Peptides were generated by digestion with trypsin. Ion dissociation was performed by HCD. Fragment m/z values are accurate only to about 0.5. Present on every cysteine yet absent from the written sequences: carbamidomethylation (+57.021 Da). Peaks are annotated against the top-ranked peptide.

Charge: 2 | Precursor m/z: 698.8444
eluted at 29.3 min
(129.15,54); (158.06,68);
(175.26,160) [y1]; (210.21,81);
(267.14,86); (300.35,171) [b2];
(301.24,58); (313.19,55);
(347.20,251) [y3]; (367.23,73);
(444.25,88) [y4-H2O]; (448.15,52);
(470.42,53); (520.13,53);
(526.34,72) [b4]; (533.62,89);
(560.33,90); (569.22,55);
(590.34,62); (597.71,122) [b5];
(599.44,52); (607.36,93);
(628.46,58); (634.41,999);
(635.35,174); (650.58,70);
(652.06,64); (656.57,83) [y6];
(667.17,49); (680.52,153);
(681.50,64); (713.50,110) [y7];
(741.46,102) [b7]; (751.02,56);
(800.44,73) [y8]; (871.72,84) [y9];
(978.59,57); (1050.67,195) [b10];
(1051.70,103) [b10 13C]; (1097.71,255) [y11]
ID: (+42.01)-TRPEASGPPDATR 0.99
Elemental formula: C57H93N19O22; Precursor mass error: -0.0 ppm; Bond coverage: 7 of 12; Neutral mass: 1395.674 Da